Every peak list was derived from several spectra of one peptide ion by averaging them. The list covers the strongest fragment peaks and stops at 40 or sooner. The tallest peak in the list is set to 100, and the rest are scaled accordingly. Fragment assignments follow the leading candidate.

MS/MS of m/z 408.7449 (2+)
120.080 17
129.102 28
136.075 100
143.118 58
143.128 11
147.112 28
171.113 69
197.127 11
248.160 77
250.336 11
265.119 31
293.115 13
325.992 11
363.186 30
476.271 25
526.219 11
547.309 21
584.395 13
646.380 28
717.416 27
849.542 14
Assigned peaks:
147.112 → y1
248.160 → y2
363.186 → y3
476.271 → y4
547.309 → y5
646.380 → y6
717.416 → y7
171.113 → b2
129.102 → y1-H2O
143.118 → a2
First choice: VAVALDTK
Posterior probability: 99%
Modified residues: none | Calculated monoisotopic mass: 815.4753 Da | Stretches of unproven order: none

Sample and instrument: This sample is of Homo sapiens origin. Fragmentation was carried out by HCD.